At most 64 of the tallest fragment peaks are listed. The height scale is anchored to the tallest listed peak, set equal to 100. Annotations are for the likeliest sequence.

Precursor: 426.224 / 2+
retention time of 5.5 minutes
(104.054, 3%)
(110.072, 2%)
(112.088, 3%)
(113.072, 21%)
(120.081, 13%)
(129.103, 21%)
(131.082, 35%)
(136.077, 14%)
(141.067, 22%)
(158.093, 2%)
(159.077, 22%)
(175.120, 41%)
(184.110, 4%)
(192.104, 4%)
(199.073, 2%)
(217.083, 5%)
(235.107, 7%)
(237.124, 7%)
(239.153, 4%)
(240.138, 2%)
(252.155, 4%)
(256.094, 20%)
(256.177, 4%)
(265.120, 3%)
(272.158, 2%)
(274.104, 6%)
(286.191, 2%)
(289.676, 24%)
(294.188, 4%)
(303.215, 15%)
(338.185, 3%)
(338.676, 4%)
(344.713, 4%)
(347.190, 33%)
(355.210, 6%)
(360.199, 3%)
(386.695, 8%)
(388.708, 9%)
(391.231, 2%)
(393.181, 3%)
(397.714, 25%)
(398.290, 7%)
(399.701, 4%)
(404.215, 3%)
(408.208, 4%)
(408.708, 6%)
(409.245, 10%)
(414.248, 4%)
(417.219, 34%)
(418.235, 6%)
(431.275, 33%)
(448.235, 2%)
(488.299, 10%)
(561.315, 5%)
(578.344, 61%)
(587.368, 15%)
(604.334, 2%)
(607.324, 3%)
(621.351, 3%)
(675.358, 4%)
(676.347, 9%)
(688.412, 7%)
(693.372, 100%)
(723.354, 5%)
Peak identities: 112.088 = immonium R-NH3, 120.081 = immonium F, 131.082 = a2, 141.067 = b2-H2O, 158.093 = y1-NH3, 159.077 = b2, 175.120 = y1, 199.073 = int(TD-H2O), 217.083 = int(TD), 256.094 = b3-H2O, 274.104 = b3, 286.191 = y2-NH3, 289.676 = y4++, 303.215 = y2, 338.185 = y5-H2O++, 338.676 = y5-NH3++, 347.190 = y5++, 388.708 = y6-H2O++, 397.714 = y6++, 414.248 = y3-NH3, 417.219 = parent-H2O++, 431.275 = y3, 561.315 = y4-NH3, 578.344 = y4, 675.358 = y5-H2O, 676.347 = y5-NH3, 693.372 = y5
Peptide: GTDFQKR
Match confidence: secure
Modifications: none
Elemental formula: C36H58N12O12
Theoretical neutral mass: 850.4297 Da
Matched intensity: 71%
Bonds covered: 6 of 6
Protein: Methylated-DNA--protein-cysteine methyltransferase (DEACI_1070, A0A8S0XVN8)
Protein positions: 309-315
Species: Acididesulfobacillus acetoxydans
Observed mass: 850.433 Da

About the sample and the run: The sample analysed here came from Acididesulfobacillus acetoxydans. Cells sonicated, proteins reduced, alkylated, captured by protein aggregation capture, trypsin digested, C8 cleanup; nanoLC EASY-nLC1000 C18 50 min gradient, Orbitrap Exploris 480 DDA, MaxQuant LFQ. Digest: trypsin. Instrument and fragmentation method: Orbitrap Exploris 480, HCD.